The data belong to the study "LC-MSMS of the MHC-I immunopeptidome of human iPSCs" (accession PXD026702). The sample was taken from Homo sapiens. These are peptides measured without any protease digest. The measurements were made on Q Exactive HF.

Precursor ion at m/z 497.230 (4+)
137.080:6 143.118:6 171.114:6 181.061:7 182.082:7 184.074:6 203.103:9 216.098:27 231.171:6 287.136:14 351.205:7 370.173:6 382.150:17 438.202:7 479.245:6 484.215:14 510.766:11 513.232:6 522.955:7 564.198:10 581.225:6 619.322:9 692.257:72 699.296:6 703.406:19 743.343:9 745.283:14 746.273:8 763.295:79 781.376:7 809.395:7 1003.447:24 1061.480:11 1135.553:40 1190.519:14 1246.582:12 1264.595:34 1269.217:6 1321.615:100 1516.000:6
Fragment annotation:
mz,ion
1321.615,y11
1135.553,y9
1264.595,y10
216.098,b2
484.215,b5-H2O
287.136,b3
1246.582,y10-H2O
510.766,y8^2+
513.232,y4
370.173,b4-H2O
Call: SQATNYGEDLTRHHDEL
Confidence: fairly confident
Chemical formula: C82H124N26O32
Share of listed intensity explained: 40%
Bonds covered: 7 of 16
Protein: Reticulocalbin-3 (RCN3, Q96D15)
Position in protein: 312-328
Measured neutral mass: 1984.891 Da
Order not shown by the fragments: S1-Q2, T4-Y6, L10-H13, H14-L17